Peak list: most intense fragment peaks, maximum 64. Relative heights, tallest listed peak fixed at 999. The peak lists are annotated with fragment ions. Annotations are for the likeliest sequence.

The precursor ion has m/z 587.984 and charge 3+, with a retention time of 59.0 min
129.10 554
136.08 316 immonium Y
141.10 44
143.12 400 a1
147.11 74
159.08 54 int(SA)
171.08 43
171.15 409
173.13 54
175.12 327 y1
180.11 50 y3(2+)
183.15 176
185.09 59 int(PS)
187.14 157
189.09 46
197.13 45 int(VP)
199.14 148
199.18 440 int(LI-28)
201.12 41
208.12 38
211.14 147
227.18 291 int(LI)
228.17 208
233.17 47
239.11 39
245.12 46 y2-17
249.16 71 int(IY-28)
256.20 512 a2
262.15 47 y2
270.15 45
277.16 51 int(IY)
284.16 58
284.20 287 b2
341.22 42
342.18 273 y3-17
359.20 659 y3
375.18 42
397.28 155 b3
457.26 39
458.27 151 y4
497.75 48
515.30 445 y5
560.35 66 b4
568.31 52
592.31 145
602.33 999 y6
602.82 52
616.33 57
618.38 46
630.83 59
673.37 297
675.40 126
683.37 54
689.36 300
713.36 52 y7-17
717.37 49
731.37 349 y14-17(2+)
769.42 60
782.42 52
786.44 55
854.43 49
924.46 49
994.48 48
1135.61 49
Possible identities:
#1 (+57.02)-LLIYSASNLQSGVPSR: 0.70
Observed mass: 1760.930 Da

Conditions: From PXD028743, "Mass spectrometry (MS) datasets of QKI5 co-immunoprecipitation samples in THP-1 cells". Species of origin: Homo sapiens. Recorded for this sample: strain: THP-1; material: nuclear lysate; treatment: anti-QKI5 immunoprecipitation. The peptides come from proteins digested with trypsin. Note that the data were acquired on Q Exactive with HCD fragmentation.